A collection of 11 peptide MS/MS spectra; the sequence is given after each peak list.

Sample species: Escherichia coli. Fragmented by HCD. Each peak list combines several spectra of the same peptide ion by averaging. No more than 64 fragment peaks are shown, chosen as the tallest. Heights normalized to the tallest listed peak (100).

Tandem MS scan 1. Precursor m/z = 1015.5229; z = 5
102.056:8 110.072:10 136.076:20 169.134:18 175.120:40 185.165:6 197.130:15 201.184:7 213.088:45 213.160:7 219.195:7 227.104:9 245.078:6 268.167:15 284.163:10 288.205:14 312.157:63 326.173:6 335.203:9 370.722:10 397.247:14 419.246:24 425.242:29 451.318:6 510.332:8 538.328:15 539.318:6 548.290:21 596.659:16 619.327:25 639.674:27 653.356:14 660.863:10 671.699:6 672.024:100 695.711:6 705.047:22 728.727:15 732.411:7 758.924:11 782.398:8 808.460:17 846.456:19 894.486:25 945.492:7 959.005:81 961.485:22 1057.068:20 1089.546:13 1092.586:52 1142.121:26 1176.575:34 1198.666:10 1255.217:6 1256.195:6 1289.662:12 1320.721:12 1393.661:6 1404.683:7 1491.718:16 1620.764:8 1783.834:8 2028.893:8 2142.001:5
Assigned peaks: {"b17 3+": 672.024, "b16 2+": 959.005, "internal PDV": 312.157, "b19 2+": 1092.586, "internal PD": 213.088, "y1": 175.120, "y10": 1176.575, "internal LPDV": 425.242, "b16 3+": 639.674, "b20 2+": 1142.121, "b15 2+": 894.486, "y5": 619.327, "y3": 419.246, "b18 3+": 705.047, "y8": 961.485, "y4": 548.290, "b18 2+": 1057.068, "imm(Y)": 136.076, "y7": 846.456, "internal PV-CO": 169.134, "b13 2+": 808.460, "b15 3+": 596.659, "y13": 1491.718, "internal PDVIL": 538.328, "internal PV": 197.130, "b19 3+": 728.727, "internal PVA": 268.167, "internal PDVILD": 653.356, "y2": 288.205, "y9": 1089.546, "y11": 1289.662, "b10": 1320.721, "b12 2+": 758.924, "b21 2+": 1198.666, "b10 2+": 660.863, "b5 2+": 370.722, "imm(H)": 110.072, "internal EP": 227.104, "b4 2+": 335.203, "imm(E)": 102.056, "y14": 1620.764, "y15": 1783.834, "y6": 732.411, "internal VL": 213.160, "y12": 1404.683, "internal EPV": 326.173, "internal DE": 245.078, "internal VL-CO": 185.165, "b22 2+": 1255.217}
Proposed sequence: [iTRAQ8plex]-GLGHAVLC[Carbamidomethyl]AHPVVGDEPVAVILPDVILDEYESDLSQDNLAEMIR
Reliability: high

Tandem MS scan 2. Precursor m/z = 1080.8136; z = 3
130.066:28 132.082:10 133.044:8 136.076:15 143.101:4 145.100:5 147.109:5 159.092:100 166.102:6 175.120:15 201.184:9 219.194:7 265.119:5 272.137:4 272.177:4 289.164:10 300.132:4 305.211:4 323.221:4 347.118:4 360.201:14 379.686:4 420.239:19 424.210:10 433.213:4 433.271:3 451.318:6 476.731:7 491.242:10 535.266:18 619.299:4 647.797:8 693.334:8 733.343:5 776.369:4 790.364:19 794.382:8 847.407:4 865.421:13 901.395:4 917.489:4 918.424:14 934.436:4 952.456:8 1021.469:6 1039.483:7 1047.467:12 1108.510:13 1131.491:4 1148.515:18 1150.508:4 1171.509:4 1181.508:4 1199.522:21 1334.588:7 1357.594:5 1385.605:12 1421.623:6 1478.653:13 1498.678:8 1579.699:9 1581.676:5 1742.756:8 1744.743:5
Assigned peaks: {"imm(W)": 159.092, "b9": 1199.522, "b1": 420.239, "y7": 790.364, "y10": 1148.515, "b2": 535.266, "imm(Y)": 136.076, "y1": 175.120, "y3": 360.201, "y8": 918.424, "y13": 1478.653, "b6": 865.421, "y9": 1047.467, "b10": 1385.605, "y2": 289.164, "y4": 491.242, "y14": 1579.699, "imm(C(cam))": 133.044, "y15": 1742.756, "b11": 1498.678, "b5": 794.382, "b4": 693.334, "b7": 952.456, "y11": 1334.588, "b8": 1039.483, "y12": 1421.623, "y17 2+": 1021.469, "internal YT": 265.119, "a10": 1357.594, "y6": 733.343, "b7-H2O": 934.436, "y8-NH3": 901.395, "b9-H2O": 1181.508, "y5": 619.299, "internal QGN": 300.132, "b6-H2O": 847.407, "internal C[Carbamidomethyl]W": 347.118, "cleaved tag": 305.211, "b5-H2O": 776.369, "y10-NH3": 1131.491, "y2-NH3": 272.137, "a9": 1171.509}
Proposed sequence: [iTRAQ8plex]-DDGTTASSC[Carbamidomethyl]WIYTGSWTEQGNQMANR
Reliability: high

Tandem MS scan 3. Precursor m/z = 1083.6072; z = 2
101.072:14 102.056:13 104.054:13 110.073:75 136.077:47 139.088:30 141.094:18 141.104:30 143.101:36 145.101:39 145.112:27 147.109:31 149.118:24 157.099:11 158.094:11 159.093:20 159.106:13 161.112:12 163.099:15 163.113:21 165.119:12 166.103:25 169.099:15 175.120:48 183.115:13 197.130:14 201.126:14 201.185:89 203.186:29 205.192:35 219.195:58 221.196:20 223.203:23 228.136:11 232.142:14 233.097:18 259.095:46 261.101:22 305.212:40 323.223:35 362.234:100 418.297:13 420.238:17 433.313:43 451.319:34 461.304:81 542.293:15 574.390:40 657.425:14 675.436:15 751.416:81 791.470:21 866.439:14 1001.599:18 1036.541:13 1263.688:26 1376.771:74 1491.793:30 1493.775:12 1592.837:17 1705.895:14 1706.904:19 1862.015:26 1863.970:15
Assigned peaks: {"b1": 362.234, "b2": 461.304, "y7": 751.416, "y14": 1376.771, "y1": 175.120, "a2": 433.313, "b3": 574.390, "cleaved tag": 305.212, "y15": 1491.793, "y13": 1263.688, "y17 isotope": 1706.904, "y16": 1592.837, "b4": 675.436, "y17": 1705.895, "b4-H2O": 657.425, "y8": 866.439, "y2": 232.142, "y10": 1036.541, "internal GAV": 228.136, "y1-NH3": 158.094}
Proposed sequence: [iTRAQ8plex]-GVLTN[Deamidated]LGAVAVDTGIFTGR
Reliability: high

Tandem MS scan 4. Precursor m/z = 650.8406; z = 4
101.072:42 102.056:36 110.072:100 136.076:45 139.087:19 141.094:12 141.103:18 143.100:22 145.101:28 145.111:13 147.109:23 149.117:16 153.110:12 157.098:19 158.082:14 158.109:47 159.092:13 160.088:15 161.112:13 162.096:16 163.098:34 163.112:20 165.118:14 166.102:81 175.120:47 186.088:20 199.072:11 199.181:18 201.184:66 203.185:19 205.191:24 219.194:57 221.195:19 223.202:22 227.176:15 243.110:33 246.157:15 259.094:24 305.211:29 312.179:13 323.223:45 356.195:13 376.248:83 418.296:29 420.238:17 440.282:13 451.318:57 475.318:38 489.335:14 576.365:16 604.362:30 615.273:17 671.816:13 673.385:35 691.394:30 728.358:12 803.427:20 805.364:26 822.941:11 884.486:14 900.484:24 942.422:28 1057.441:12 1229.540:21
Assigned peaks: {"imm(H)": 110.072, "b1": 376.248, "y1": 175.120, "imm(Q)": 101.072, "b2": 475.318, "imm(E)": 102.056, "b4-H2O": 673.385, "internal GGQ": 243.110, "b4": 691.394, "b3": 604.362, "cleaved tag": 305.211, "y8": 942.422, "y7": 805.364, "y11": 1229.540, "y11 2+": 615.273, "a3": 576.365, "y12 2+": 671.816, "internal GGQL": 356.195, "y9": 1057.441, "y13 2+": 728.358}
Proposed sequence: [iTRAQ8plex]-AVESVGGQLLITADHGNAEQMR
Reliability: high

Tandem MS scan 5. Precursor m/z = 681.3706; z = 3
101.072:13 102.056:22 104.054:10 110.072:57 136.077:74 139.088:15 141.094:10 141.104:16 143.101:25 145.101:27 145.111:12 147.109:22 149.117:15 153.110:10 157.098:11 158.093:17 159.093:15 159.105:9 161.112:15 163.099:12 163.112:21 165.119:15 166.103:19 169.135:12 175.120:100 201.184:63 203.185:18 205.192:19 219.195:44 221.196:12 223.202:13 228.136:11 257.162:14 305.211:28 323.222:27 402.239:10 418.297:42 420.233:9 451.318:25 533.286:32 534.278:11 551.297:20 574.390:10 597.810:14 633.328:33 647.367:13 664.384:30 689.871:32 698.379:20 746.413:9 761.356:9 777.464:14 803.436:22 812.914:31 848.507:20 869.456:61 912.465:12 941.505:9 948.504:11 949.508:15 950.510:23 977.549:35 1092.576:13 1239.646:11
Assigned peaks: {"y1": 175.120, "imm(Y)": 136.077, "b1": 418.297, "y8": 977.549, "b9 2+": 633.328, "b7 2+": 533.286, "b10 2+": 689.871, "y14 2+": 812.914, "y5": 664.384, "cleaved tag": 305.211, "b12 2+": 803.436, "imm(E)": 102.056, "y11 2+": 698.379, "y7": 848.507, "y4": 551.297, "y1-NH3": 158.093, "b8 2+": 597.810, "y6": 777.464, "y2-NH3": 257.162, "y9": 1092.576, "b4": 647.367, "y10": 1239.646, "internal IN": 228.136, "y4-NH3": 534.278, "b5 2+": 402.239, "b11 2+": 746.413, "y3-NH3": 420.233}
Proposed sequence: [iTRAQ8plex]-IGGDRFDEAIINYVR
Reliability: high

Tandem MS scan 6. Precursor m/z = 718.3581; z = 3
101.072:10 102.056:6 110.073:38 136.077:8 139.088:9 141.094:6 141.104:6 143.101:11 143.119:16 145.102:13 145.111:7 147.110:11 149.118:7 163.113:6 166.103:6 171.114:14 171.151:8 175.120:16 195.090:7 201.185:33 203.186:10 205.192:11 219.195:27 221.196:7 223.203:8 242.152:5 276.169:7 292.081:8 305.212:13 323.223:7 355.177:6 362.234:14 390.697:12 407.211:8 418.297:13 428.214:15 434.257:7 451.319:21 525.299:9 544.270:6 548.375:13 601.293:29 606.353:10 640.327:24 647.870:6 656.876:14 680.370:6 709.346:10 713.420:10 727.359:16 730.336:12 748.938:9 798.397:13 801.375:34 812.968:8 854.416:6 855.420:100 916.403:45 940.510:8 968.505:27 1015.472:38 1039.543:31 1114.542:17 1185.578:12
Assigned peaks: {"b6": 855.420, "y8": 916.403, "imm(H)": 110.073, "y9": 1015.472, "y7": 801.375, "b8": 1039.543, "y5": 601.293, "b7": 968.505, "b3": 640.327, "y10": 1114.542, "internal GL-CO": 143.119, "y1": 175.120, "b4": 727.359, "b1": 362.234, "internal GL": 171.114, "cleaved tag": 305.212, "b5": 798.397, "y6": 730.336, "y11": 1185.578, "b4-H2O": 709.346, "b2": 525.299, "imm(Y)": 136.077, "y3": 407.211, "a7": 940.510, "y2": 276.169, "internal GH": 195.090, "y4": 544.270, "imm(E)": 102.056, "internal AGL": 242.152}
Proposed sequence: [iTRAQ8plex]-GYDSAGLAVVDAEGHMTR
Reliability: high

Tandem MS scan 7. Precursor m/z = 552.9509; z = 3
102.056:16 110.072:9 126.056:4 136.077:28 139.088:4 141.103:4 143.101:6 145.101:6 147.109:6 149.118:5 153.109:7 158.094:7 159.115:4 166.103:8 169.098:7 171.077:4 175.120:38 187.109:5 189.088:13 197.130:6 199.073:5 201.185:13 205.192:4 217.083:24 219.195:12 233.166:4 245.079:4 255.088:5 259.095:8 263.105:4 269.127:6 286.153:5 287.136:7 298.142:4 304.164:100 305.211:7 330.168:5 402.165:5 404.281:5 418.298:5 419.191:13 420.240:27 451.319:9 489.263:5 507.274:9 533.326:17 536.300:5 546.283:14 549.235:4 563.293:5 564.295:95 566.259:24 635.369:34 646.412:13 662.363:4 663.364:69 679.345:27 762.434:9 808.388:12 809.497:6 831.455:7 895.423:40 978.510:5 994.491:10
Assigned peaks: {"y2": 304.164, "b3": 564.295, "b4": 663.364, "y7": 895.423, "y1": 175.120, "a4": 635.369, "y5": 679.345, "b1": 420.240, "y4": 566.259, "internal SE": 217.083, "imm(E)": 102.056, "b3-H2O": 546.283, "internal SE-CO": 189.088, "y3": 419.191, "y6": 808.388, "y8": 994.491, "b2": 507.274, "b5": 762.434, "cleaved tag": 305.211, "y1-NH3": 158.094, "internal VS-H2O": 169.098, "y2-NH3": 287.136, "b6-H2O": 831.455, "internal SE-H2O": 199.073, "internal VS": 187.109, "a3": 536.300, "y3-NH3": 402.165, "b2-H2O": 489.263, "internal SEL": 330.168, "b7": 978.510, "y2-H2O": 286.153, "internal FD": 263.105, "internal VS-CO": 159.115, "internal DE": 245.079, "y4-NH3": 549.235}
Proposed sequence: [iTRAQ8plex]-DSGVVSELFDER
Reliability: high

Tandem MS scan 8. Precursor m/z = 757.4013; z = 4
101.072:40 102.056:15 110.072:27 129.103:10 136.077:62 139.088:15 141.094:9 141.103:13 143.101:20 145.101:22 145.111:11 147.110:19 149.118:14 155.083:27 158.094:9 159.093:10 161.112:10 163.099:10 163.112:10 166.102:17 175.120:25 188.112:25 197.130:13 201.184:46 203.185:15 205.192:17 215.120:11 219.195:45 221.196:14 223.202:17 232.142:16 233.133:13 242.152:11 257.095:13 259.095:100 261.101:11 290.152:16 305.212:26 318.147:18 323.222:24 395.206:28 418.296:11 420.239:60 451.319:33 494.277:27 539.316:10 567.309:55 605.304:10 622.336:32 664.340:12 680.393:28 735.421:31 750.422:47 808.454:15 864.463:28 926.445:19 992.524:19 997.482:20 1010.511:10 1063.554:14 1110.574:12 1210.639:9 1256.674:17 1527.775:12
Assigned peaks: {"imm(Y)": 136.077, "b1": 420.239, "b2": 567.309, "b8 2+": 750.422, "imm(Q)": 101.072, "y5": 622.336, "y6": 735.421, "y7": 864.463, "b3": 680.393, "y3": 395.206, "y4": 494.277, "cleaved tag": 305.212, "y1": 175.120, "y8": 992.524, "internal PGY": 318.147, "y2": 232.142, "imm(E)": 102.056, "b4": 808.454, "y9": 1063.554, "y13": 1527.775, "y2-NH3": 215.120, "y5-NH3": 605.304, "b6": 1010.511, "a2": 539.316, "y1-NH3": 158.094, "y10": 1210.639}
Proposed sequence: [iTRAQ8plex]-DFLQSDGK[iTRAQ8plex]PGYFAQELQVYGR
Reliability: high

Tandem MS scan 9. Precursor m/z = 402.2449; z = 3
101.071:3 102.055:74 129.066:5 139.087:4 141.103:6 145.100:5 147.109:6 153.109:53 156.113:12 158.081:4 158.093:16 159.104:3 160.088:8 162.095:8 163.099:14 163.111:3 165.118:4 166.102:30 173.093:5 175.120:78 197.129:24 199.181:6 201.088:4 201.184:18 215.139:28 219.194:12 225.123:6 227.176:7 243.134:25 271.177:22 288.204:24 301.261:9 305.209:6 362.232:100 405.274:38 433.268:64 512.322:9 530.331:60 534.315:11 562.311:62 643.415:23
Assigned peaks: {"b1": 362.232, "y1": 175.120, "imm(E)": 102.055, "b2": 433.268, "b3": 562.311, "y4": 530.331, "a2": 405.274, "y5 3+": 215.139, "internal EL": 243.134, "y2": 288.204, "y5": 643.415, "y2-NH3": 271.177, "y1-NH3": 158.093, "a3": 534.315, "y4-H2O": 512.322, "internal LL": 227.176, "cleaved tag": 305.209, "internal LL-CO": 199.181, "internal EL-H2O": 225.123, "internal AE-CO": 173.093, "internal AE": 201.088}
Proposed sequence: [iTRAQ8plex]-GAELELLR
Reliability: high

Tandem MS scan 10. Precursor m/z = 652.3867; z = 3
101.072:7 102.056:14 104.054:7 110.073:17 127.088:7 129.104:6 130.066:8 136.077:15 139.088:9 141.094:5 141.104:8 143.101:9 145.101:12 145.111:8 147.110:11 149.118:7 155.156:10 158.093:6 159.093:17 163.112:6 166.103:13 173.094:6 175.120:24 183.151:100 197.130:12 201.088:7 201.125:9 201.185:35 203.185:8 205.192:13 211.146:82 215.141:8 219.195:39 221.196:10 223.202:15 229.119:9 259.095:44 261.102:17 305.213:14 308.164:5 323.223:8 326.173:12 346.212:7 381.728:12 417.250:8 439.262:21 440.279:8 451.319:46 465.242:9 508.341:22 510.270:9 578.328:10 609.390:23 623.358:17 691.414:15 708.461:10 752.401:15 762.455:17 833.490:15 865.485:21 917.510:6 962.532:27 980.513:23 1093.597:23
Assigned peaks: {"y1": 451.319, "b6": 962.532, "y3": 609.390, "y2": 508.341, "b4": 762.455, "b5": 833.490, "b3": 691.414, "imm(E)": 102.056, "cleaved tag": 305.213, "b2": 578.328, "y4": 708.461, "b1": 465.242}
Proposed sequence: [iTRAQ8plex]-C[Carbamidomethyl]LLAAEITAVTGK[iTRAQ8plex]
Reliability: high

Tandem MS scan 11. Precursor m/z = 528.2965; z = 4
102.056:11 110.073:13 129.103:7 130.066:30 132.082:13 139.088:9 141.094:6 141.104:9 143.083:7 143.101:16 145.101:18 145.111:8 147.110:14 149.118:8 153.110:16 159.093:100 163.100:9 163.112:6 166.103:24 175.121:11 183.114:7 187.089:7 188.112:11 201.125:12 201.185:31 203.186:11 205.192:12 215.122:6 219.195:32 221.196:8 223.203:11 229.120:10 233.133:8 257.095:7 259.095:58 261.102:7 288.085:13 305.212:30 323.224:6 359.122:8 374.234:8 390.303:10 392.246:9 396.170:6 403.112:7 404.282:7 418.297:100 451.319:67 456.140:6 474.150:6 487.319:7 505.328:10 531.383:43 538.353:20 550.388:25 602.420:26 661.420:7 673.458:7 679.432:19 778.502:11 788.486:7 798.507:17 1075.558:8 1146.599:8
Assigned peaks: {"imm(W)": 159.093, "b1": 418.297, "y1": 451.319, "b2": 531.383, "cleaved tag": 305.212, "b3": 602.420, "y2": 550.388, "y3": 679.432, "internal DN[Deamidated]G": 288.085, "internal VE-CO": 201.125, "y4": 778.502, "imm(E)": 102.056, "a1": 390.303, "internal VE": 229.120, "b9": 1146.599, "internal ADN[Deamidated]G": 359.122, "b8": 1075.558, "internal DN[Deamidated]GD": 403.112, "b5": 788.486, "y3-H2O": 661.420, "internal AA": 143.083, "b4": 673.458}
Proposed sequence: [iTRAQ8plex]-IIAADN[Deamidated]GDAWVEVK[iTRAQ8plex]
Reliability: high